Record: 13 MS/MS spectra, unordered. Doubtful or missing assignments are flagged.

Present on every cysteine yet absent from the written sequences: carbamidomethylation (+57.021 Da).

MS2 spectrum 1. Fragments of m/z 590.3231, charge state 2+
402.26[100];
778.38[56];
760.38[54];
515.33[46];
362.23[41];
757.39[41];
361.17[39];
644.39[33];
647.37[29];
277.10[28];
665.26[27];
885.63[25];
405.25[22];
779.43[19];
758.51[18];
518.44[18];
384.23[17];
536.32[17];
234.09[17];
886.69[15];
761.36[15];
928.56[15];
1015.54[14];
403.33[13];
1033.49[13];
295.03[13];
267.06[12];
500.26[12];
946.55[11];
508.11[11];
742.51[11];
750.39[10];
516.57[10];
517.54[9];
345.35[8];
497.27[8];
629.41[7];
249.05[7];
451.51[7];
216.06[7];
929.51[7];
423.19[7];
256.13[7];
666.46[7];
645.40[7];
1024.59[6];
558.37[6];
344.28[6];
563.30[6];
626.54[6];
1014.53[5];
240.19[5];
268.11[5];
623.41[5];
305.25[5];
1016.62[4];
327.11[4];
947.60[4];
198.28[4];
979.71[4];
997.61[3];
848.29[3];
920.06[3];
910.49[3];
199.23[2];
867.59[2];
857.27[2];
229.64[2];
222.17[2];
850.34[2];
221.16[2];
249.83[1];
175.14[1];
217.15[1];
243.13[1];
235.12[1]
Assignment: [+27.9949]-HEKLEIPASK 90%
Fragment matches:
m/z 234.09: y2
m/z 305.25: y3
m/z 402.26: y4
m/z 515.33: y5
m/z 644.39: y6
m/z 757.39: y7
m/z 885.63: y8
m/z 1014.53: y9
m/z 295.03: b2
m/z 423.19: b3
m/z 536.32: b4
m/z 665.26: b5
m/z 778.38: b6
m/z 946.55: b8
m/z 1033.49: b9
m/z 216.06: y2-H2O
m/z 384.23: y4-H2O
m/z 497.27: y5-H2O
m/z 867.59: y8-H2O
m/z 997.61: y9-NH3
m/z 277.10: b2-H2O
m/z 405.25: b3-H2O
m/z 647.37: b5-H2O
m/z 760.38: b6-H2O
m/z 928.56: b8-H2O
m/z 1015.54: b9-H2O
m/z 267.06: a2
m/z 750.39: a6
m/z 403.33: y4 M+1
m/z 645.40: y6 M+1
m/z 758.51: y7 M+1
m/z 779.43: b6 M+1
m/z 886.69: y8 M+1
m/z 947.60: b8 M+1

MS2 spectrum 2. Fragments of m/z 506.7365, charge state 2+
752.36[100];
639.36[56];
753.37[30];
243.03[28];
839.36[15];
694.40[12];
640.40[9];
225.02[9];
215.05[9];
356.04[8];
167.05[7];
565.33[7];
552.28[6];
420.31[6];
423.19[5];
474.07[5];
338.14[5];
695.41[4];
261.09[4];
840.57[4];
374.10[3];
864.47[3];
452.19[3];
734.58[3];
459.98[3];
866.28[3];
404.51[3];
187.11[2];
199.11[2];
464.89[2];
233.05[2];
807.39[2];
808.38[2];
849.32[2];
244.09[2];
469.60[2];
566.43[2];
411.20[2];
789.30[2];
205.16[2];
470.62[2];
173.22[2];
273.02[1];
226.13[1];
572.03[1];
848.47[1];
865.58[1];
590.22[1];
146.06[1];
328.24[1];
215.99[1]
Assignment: [+42.0106]-MSLSEFEK 80%
Fragment matches:
m/z 423.19: y3
m/z 552.28: y4
m/z 639.36: y5
m/z 752.36: y6
m/z 839.36: y7
m/z 420.31: y7²⁺
m/z 261.09: b2
m/z 374.10: b3
m/z 590.22: b5
m/z 866.28: b7
m/z 243.03: b2-H2O
m/z 849.32: b7-NH3
m/z 233.05: a2
m/z 640.40: y5 M+1
m/z 753.37: y6 M+1

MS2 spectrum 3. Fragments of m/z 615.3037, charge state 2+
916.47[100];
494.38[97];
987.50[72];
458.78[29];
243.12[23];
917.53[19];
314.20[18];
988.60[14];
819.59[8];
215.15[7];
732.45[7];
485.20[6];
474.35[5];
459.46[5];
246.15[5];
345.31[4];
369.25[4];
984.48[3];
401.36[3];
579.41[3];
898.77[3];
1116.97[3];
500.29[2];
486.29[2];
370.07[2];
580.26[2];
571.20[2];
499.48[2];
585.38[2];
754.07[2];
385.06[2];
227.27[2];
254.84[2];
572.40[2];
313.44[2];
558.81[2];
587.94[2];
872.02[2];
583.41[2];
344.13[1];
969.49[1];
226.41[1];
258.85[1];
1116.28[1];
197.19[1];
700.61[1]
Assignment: IEAPSQ[+0.9840]EEVAR 98%
Fragment matches:
m/z 246.15: y2
m/z 345.31: y3
m/z 474.35: y4
m/z 732.45: y6
m/z 916.47: y8
m/z 458.78: y8²⁺
m/z 987.50: y9
m/z 494.38: y9²⁺
m/z 243.12: b2
m/z 314.20: b3
m/z 984.48: b9
m/z 585.38: y5-H2O
m/z 401.36: y7-H2O²⁺
m/z 215.15: a2
m/z 917.53: y8 M+1
m/z 988.60: y9 M+1

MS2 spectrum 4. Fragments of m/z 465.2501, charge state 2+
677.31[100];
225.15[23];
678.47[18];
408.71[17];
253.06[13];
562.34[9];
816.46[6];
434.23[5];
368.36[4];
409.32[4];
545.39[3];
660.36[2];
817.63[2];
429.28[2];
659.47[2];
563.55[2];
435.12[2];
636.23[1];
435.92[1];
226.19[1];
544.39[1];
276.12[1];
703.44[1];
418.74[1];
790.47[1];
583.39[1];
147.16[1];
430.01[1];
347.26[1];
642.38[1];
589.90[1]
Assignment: [+26.0157]-ILDQSAEK 35%
Fragment matches:
m/z 434.23: y4
m/z 562.34: y5
m/z 677.31: y6
m/z 253.06: b2
m/z 368.36: b3
m/z 545.39: y5-NH3
m/z 660.36: y6-NH3
m/z 225.15: a2
m/z 435.12: y4 M+1
m/z 678.47: y6 M+1

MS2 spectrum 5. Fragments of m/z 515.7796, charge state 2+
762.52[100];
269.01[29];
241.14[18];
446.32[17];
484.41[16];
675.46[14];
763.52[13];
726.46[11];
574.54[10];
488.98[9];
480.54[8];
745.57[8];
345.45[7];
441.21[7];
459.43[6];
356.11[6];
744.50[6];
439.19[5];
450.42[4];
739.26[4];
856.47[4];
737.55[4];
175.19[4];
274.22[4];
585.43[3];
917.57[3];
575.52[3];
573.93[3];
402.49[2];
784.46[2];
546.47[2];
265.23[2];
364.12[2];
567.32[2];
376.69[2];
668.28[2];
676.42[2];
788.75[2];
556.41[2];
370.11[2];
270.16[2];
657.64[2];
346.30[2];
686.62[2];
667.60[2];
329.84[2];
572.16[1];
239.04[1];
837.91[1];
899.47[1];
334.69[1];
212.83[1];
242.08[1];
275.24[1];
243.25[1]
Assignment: unassigned

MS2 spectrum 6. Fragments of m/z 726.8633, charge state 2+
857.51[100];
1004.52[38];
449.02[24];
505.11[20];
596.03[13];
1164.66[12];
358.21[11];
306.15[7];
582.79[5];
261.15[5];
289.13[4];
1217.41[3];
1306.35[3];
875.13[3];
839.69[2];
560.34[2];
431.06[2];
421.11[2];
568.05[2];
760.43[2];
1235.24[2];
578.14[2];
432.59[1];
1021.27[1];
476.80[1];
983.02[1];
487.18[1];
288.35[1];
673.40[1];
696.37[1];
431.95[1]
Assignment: [+26.0157]-DFCFPSLQTIAK 75%
Fragment matches:
m/z 560.34: y5
m/z 857.51: y8
m/z 1004.52: y9
m/z 1164.66: y10
m/z 582.79: y10²⁺
m/z 289.13: b2
m/z 449.02: b3
m/z 596.03: b4
m/z 1306.35: b11
m/z 839.69: y8-H2O
m/z 431.06: b3-H2O
m/z 578.14: b4-H2O
m/z 875.13: b7-H2O
m/z 1217.41: b10-H2O
m/z 261.15: a2
m/z 421.11: a3
m/z 568.05: a4

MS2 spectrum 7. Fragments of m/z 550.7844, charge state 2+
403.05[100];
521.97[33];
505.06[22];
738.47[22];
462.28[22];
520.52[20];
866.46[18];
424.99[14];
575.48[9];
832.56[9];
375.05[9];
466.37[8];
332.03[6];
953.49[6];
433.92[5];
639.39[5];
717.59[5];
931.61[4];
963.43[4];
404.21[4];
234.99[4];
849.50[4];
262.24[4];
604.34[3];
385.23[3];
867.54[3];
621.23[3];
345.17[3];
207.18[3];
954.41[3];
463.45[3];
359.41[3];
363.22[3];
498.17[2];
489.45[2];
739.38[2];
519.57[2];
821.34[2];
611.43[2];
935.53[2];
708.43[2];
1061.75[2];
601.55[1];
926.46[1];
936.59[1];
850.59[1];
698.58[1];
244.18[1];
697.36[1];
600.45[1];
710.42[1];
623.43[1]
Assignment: FSQYISIN[+0.9840]K 99%
Fragment matches:
m/z 262.24: y2
m/z 375.05: y3
m/z 462.28: y4
m/z 575.48: y5
m/z 738.47: y6
m/z 866.46: y7
m/z 433.92: y7²⁺
m/z 953.49: y8
m/z 234.99: b2
m/z 363.22: b3
m/z 639.39: b5
m/z 849.50: y7-NH3
m/z 424.99: y7-H2O²⁺
m/z 345.17: b3-H2O
m/z 621.23: b5-H2O
m/z 207.18: a2
m/z 498.17: a4
m/z 463.45: y4 M+1
m/z 739.38: y6 M+1
m/z 850.59: y7-NH3 M+1
m/z 867.54: y7 M+1

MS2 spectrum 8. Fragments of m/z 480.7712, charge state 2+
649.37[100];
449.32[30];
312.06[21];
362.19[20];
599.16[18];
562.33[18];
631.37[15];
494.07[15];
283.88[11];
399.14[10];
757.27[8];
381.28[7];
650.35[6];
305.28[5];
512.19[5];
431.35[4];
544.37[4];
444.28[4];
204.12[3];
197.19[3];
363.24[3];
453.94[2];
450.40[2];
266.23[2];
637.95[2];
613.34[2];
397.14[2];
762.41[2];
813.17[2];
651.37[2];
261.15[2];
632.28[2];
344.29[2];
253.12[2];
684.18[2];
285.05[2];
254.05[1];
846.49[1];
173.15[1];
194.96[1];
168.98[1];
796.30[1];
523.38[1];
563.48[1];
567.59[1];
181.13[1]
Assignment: [+27.9949]-LGISLSGTGK 90%
Fragment matches:
m/z 204.12: y2
m/z 305.28: y3
m/z 362.19: y4
m/z 449.32: y5
m/z 562.33: y6
m/z 649.37: y7
m/z 312.06: b3
m/z 399.14: b4
m/z 512.19: b5
m/z 599.16: b6
m/z 757.27: b8
m/z 431.35: y5-H2O
m/z 544.37: y6-H2O
m/z 631.37: y7-H2O
m/z 381.28: b4-H2O
m/z 363.24: y4 M+1
m/z 450.40: y5 M+1
m/z 563.48: y6 M+1
m/z 650.35: y7 M+1

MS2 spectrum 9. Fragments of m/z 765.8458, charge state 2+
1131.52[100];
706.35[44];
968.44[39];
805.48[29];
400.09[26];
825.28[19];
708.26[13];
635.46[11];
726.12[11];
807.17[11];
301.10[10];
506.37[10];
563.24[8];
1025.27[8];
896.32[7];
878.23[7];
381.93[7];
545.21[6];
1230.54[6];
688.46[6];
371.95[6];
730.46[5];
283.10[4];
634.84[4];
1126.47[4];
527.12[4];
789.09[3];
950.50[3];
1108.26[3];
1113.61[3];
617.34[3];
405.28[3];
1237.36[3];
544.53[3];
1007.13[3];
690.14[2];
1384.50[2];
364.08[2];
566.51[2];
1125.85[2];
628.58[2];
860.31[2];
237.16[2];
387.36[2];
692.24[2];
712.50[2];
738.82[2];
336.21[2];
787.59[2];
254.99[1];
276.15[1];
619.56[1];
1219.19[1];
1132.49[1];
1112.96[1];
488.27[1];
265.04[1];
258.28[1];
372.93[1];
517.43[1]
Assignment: [+42.0106]-EEVYYVAETEEK 80%
Fragment matches:
m/z 276.15: y2
m/z 405.28: y3
m/z 506.37: y4
m/z 635.46: y5
m/z 706.35: y6
m/z 805.48: y7
m/z 968.44: y8
m/z 1131.52: y9
m/z 566.51: y9²⁺
m/z 1230.54: y10
m/z 301.10: b2
m/z 400.09: b3
m/z 563.24: b4
m/z 726.12: b5
m/z 825.28: b6
m/z 896.32: b7
m/z 1025.27: b8
m/z 1126.47: b9
m/z 1384.50: b11
m/z 617.34: y5-H2O
m/z 688.46: y6-H2O
m/z 950.50: y8-H2O
m/z 1113.61: y9-H2O
m/z 283.10: b2-H2O
m/z 545.21: b4-H2O
m/z 708.26: b5-H2O
m/z 807.17: b6-H2O
m/z 878.23: b7-H2O
m/z 1132.49: y9 M+1

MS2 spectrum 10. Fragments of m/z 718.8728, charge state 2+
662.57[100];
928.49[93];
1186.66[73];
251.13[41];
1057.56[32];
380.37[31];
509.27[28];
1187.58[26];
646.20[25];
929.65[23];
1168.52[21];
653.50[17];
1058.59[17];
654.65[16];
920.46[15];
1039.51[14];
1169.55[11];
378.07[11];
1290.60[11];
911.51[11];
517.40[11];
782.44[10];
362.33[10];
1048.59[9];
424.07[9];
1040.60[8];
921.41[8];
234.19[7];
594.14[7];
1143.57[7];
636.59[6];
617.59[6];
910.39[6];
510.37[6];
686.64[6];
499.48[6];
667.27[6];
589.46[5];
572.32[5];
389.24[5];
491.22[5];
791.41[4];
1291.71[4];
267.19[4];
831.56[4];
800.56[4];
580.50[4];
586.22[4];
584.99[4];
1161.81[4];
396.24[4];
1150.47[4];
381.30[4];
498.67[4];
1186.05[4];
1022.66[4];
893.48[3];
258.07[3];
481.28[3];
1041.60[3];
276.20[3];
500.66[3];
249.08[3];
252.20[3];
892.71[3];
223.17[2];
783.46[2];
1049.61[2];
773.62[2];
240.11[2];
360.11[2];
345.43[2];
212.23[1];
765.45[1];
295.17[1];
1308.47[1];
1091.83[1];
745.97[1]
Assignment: IHEEPNAEKLQ[+0.9840]K 99%
Fragment matches:
m/z 276.20: y2
m/z 389.24: y3
m/z 517.40: y4
m/z 831.56: y7
m/z 928.49: y8
m/z 1057.56: y9
m/z 1186.66: y10
m/z 662.57: y11²⁺
m/z 251.13: b2
m/z 380.37: b3
m/z 509.27: b4
m/z 791.41: b7
m/z 920.46: b8
m/z 1048.59: b9
m/z 1290.60: b11
m/z 911.51: y8-NH3
m/z 1039.51: y9-H2O
m/z 1168.52: y10-H2O
m/z 653.50: y11-H2O²⁺
m/z 234.19: b2-NH3
m/z 362.33: b3-H2O
m/z 491.22: b4-H2O
m/z 1143.57: b10-H2O
m/z 223.17: a2
m/z 481.28: a4
m/z 381.30: b3 M+1
m/z 510.37: b4 M+1
m/z 921.41: b8 M+1
m/z 929.65: y8 M+1
m/z 1049.61: b9 M+1
m/z 1058.59: y9 M+1
m/z 1187.58: y10 M+1
m/z 1291.71: b11 M+1

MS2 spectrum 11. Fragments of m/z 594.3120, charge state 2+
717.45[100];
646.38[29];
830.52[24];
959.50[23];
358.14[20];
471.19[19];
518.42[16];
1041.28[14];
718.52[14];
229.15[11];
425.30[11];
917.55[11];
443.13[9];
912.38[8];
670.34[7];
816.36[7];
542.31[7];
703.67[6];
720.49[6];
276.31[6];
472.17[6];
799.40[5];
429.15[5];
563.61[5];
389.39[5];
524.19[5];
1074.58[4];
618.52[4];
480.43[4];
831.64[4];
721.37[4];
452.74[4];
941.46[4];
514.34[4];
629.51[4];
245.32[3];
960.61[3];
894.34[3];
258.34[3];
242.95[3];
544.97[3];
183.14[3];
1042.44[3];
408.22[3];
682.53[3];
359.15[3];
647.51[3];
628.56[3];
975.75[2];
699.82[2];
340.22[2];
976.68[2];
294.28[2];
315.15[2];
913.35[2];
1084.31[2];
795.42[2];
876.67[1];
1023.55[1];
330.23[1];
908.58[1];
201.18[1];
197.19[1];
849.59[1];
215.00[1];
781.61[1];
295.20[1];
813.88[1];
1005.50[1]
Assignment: LDEIAQQ[+0.9840]IEK 98%
Fragment matches:
m/z 276.31: y2
m/z 389.39: y3
m/z 518.42: y4
m/z 646.38: y5
m/z 717.45: y6
m/z 830.52: y7
m/z 959.50: y8
m/z 480.43: y8²⁺
m/z 1074.58: y9
m/z 229.15: b2
m/z 358.14: b3
m/z 471.19: b4
m/z 542.31: b5
m/z 670.34: b6
m/z 799.40: b7
m/z 912.38: b8
m/z 941.46: y8-H2O
m/z 340.22: b3-H2O
m/z 1023.55: b9-H2O
m/z 201.18: a2
m/z 330.23: a3
m/z 443.13: a4
m/z 514.34: a5
m/z 359.15: b3 M+1
m/z 472.17: b4 M+1
m/z 647.51: y5 M+1
m/z 718.52: y6 M+1
m/z 831.64: y7 M+1
m/z 913.35: b8 M+1
m/z 960.61: y8 M+1

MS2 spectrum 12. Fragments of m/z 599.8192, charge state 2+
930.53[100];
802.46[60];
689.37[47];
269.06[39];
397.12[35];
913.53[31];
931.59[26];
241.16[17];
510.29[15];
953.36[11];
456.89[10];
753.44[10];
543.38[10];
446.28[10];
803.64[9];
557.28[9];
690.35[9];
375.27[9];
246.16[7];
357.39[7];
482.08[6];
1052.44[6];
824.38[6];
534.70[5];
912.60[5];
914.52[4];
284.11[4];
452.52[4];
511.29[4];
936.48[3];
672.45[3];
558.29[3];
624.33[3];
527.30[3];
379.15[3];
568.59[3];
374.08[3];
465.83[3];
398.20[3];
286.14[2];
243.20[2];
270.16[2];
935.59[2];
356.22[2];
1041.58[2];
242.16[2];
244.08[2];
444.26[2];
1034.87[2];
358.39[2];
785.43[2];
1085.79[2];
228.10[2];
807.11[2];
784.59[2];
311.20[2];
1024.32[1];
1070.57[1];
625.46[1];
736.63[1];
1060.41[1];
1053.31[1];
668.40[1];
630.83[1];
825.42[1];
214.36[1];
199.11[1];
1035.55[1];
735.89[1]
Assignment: not identified

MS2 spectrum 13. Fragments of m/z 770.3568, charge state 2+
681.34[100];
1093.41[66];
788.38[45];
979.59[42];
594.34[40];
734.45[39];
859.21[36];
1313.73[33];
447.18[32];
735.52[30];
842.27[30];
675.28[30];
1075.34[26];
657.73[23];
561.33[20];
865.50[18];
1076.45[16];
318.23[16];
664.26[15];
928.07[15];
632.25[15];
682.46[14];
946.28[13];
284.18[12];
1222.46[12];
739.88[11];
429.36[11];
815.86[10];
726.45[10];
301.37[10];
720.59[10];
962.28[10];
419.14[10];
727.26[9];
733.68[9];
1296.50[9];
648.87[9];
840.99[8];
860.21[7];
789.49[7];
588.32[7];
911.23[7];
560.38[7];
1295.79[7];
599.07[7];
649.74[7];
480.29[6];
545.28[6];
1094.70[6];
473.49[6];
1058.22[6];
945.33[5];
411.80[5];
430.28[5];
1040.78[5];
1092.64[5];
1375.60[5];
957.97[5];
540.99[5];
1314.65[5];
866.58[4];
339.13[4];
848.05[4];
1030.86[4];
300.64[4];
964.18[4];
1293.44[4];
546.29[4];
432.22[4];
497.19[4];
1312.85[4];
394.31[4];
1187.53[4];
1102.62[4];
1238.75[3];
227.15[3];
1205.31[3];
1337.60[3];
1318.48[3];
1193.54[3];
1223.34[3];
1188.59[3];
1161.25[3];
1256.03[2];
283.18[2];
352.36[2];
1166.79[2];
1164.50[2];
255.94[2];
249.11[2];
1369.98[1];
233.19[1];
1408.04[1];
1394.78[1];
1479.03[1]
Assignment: [+26.0157]-EAGYNNIASFENGK 90%
Fragment matches:
m/z 318.23: y3
m/z 594.34: y5
m/z 681.34: y6
m/z 865.50: y8
m/z 979.59: y9
m/z 1093.41: y10
m/z 1313.73: y12
m/z 657.73: y12²⁺
m/z 227.15: b2
m/z 284.18: b3
m/z 561.33: b5
m/z 675.28: b6
m/z 788.38: b7
m/z 859.21: b8
m/z 946.28: b9
m/z 1222.46: b11
m/z 664.26: y6-NH3
m/z 1238.75: y11-H2O
m/z 1296.50: y12-NH3
m/z 842.27: b8-NH3
m/z 1318.48: b12-H2O
m/z 1375.60: b13-H2O
m/z 419.14: a4
m/z 429.36: b4-H2O or y4-H2O
m/z 447.18: y4 or b4
m/z 682.46: y6 M+1
m/z 789.49: b7 M+1
m/z 860.21: b8 M+1
m/z 866.58: y8 M+1
m/z 1223.34: b11 M+1
m/z 1314.65: y12 M+1

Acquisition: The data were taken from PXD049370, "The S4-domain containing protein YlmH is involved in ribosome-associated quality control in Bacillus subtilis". Sample source (organism): Bacillus subtilis subsp. subtilis str. 168. The study looks for new ribosome rescue factors in Bacillus subtilis and identifies YlmH as a ribosome-associated quality control factor. Proteomics of anti-FLAG pull-downs (YlmH-FLAG, other tagged proteins and an untagged control) confirmed that YlmH co-purifies with 50S ribosomal subunit proteins. The proteins had been digested by trypsin. Which instrument? Q Exactive Plus. Fragments were measured at unit resolution, so match them within 0.5 m/z.